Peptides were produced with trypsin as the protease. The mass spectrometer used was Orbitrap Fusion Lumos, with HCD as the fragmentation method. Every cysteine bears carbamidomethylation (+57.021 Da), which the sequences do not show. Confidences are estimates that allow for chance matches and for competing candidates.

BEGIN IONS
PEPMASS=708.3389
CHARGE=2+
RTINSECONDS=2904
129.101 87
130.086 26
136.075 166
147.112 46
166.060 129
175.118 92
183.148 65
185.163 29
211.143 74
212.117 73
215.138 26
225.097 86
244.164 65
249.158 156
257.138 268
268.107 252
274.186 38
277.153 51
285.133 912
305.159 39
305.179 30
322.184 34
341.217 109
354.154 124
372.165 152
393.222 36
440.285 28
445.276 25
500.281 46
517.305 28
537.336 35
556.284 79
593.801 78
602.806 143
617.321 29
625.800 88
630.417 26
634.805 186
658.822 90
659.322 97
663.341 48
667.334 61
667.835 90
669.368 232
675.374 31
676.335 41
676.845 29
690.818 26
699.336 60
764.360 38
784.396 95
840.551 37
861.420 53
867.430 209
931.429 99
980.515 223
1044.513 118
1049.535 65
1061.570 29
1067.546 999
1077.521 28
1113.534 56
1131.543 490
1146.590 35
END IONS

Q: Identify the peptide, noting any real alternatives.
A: FHSIM[+15.9949]DIYAFR
Match confidence: firm

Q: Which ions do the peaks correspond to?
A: immonium Y at 136.075; y1 at 175.118; int. HS at 225.097; int. IY-CO at 249.158; a2 at 257.138; int. IY at 277.153; b2 at 285.133; y2-NH3 at 305.159; y2 at 322.184; b3-H2O at 354.154; b3 at 372.165; y3 at 393.222; y4 at 556.284; y10-CH4SO++ at 602.806; y10-H2O++ at 625.800; y10++ at 634.805; y5 at 669.368; prec-CH4SO++ at 676.335; prec-H2O++ at 699.336; y6 at 784.396; y7-CH4SO at 867.430; y7 at 931.429; y8-CH4SO at 980.515; y8 at 1044.513; y9-CH4SO at 1067.546; y9-H2O at 1113.534; y9 at 1131.543

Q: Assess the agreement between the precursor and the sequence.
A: The error is -5.0 ppm, given a calculated m/z of 708.3425.

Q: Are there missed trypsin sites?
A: None were missed.

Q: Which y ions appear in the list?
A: y1, y2, y3, y4, y5, y6, y7, y8, y9 and y10.